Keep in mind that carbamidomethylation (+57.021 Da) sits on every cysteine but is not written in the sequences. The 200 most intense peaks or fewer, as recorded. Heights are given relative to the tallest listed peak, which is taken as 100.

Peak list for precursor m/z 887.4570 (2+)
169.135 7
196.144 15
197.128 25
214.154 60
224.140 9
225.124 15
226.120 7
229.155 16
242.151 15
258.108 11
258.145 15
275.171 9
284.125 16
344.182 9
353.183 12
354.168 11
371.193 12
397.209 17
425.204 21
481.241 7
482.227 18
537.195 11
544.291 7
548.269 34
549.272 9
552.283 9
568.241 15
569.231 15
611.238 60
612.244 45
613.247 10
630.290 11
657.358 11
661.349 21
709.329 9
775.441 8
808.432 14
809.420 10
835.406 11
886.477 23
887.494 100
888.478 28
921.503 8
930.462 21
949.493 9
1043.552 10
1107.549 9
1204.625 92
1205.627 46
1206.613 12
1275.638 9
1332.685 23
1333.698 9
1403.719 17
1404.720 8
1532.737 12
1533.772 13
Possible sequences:
1. QIEAGAPADLFISADQK (confidence 99%)
Modified residues: none | Monoisotopic mass: 1772.8945 Da | Mass error: +2.8 ppm | Matched intensity: 55% | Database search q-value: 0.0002 | Neutral mass: 1772.899 Da
Ion assignments: 214.154 a2, 224.140 b2-H2O, 225.124 b2-NH3, 226.120 int GAP, 242.151 b2, 258.108 int EAG, 258.145 y2-NH3, 275.171 y2, 284.125 int PAD, 353.183 b3-H2O, 354.168 b3-NH3, 371.193 b3, 397.209 int PADL, 425.204 b4-NH3, 481.241 b5-H2O, 482.227 b5-NH3, 548.269 y5, 549.272 y5 M+1, 552.283 b6-H2O, 657.358 int PADLFI, 661.349 y6, 808.432 y7, 835.406 b9-H2O, 921.503 y8, 1107.549 y10, 1204.625 y11, 1205.627 y11 M+1, 1275.638 y12, 1332.685 y13, 1333.698 y13 M+1, 1403.719 y14, 1404.720 y14 M+1, 1532.737 y15

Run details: Sampled organism(s): Escherichia coli. Digestion of the proteins employed trypsin. Mass spectrometer Orbitrap Exploris 240, fragmentation HCD.